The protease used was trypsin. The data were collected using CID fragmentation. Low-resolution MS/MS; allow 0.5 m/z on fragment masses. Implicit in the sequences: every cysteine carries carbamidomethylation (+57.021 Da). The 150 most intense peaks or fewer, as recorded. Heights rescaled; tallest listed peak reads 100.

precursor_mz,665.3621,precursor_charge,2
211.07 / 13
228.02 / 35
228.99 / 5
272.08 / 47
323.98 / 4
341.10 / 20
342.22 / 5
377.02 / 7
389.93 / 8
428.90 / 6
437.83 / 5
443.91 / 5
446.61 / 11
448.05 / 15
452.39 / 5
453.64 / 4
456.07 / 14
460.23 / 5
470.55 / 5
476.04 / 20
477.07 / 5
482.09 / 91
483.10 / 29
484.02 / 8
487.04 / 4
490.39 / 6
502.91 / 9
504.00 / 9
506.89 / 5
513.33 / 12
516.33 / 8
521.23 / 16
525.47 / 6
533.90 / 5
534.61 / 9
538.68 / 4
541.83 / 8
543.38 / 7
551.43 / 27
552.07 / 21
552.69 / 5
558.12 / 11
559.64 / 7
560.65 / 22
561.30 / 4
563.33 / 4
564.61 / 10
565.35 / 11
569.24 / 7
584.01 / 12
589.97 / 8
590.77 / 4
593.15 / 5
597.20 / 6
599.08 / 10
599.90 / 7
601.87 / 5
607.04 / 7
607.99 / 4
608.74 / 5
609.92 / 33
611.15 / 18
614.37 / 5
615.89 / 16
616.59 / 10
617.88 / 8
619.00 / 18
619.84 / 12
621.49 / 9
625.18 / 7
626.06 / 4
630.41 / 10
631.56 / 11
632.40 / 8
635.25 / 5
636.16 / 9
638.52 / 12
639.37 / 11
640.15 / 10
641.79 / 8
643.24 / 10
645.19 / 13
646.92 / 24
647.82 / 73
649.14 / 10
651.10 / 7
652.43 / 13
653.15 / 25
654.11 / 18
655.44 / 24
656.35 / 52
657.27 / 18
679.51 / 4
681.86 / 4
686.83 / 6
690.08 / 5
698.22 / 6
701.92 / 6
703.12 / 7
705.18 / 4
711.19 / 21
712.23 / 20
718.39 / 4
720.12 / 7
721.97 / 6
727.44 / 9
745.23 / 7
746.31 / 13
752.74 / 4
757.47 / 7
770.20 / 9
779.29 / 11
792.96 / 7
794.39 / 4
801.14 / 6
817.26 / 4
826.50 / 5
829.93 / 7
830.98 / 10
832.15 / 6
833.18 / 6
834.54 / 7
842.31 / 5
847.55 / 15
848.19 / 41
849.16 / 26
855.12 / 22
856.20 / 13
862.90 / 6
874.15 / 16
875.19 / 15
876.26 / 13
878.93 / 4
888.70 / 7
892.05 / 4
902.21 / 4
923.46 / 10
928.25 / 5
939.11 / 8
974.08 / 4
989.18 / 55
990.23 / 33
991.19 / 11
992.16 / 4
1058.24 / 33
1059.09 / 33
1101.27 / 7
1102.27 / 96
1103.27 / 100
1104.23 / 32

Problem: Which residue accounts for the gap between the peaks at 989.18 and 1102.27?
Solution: The step is 113.09; leucine or isoleucine (L/I) has residue mass 113.08 and matches it.

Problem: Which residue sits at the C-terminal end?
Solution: Arginine (R)

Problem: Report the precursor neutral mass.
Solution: The calculation (m/z − 1.00728) × 2 returns 1328.710 Da.

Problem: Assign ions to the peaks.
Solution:
228.02	b2
272.08	y2
323.98	b3-NH3
341.10	b3
456.07	b4
482.09	y4
483.10	y4 M+1
593.15	y5-NH3
609.92	y5
615.89	y10²⁺
619.00	b5
656.35	prec-H2O²⁺
703.12	b6-NH3
711.19	y6
720.12	b6
848.19	b7
849.16	b7 M+1
874.15	y7
928.25	b8-NH3
989.18	y8
990.23	y8 M+1
1058.24	b9
1102.27	y9

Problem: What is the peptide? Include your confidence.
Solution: VQIDYTQPIPR (0.99)

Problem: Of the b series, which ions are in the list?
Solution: b2, b3, b4, b5, b6, b7 and b9.